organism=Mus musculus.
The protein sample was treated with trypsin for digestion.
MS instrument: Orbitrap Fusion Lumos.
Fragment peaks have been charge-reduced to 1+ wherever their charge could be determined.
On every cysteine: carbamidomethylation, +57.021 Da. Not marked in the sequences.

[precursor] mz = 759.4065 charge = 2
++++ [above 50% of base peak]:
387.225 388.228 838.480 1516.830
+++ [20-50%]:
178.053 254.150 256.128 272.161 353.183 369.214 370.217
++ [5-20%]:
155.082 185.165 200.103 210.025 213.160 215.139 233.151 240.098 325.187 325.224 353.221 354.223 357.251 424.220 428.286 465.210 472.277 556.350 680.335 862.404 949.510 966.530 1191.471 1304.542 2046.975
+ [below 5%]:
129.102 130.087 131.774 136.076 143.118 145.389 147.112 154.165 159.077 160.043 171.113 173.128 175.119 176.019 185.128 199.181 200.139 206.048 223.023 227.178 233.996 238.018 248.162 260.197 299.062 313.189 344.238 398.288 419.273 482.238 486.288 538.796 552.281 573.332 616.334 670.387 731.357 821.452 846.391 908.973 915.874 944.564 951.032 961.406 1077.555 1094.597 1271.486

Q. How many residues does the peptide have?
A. It has 15 residues.

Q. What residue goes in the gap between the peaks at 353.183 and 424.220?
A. The peaks are 71.037 apart, matching alanine (A) with residue mass 71.037.

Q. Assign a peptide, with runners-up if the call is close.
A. [Gln->pyro-Glu]-QQLAQQPANGAAPLK [99%]

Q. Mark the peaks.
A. 147.112 = y1 | 260.197 = y2 | 357.251 = y3 | 428.286 = y4 | 556.350 = y6 | 670.387 = y7 | 838.480 = y9 | 966.530 = y10 | 1094.597 = y11 | 240.098 = b2 | 353.183 = b3 | 424.220 = b4 | 552.281 = b5 | 680.335 = b6 | 129.102 = y1-H2O | 130.087 = y1-NH3 | 821.452 = y9-NH3 | 949.510 = y10-NH3 | 1077.555 = y11-NH3 | 325.187 = a3 | 200.103 = int. GAA | 313.189 = int. QLA | 353.221 = int. AAPL | 482.238 = int. PANGAA

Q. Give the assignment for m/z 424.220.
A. The m/z 424.220 peak is b4, meaning the first 4 residues (QQLA), charge 1+.

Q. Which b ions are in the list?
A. b2, b3, b4, b5 and b6.

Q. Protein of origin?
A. 28S rRNA (cytosine-C(5))-methyltransferase (Nop2, Q922K7), residues 739 to 753.

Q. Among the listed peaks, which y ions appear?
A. y1, y2, y3, y4, y6, y7, y9, y10 and y11.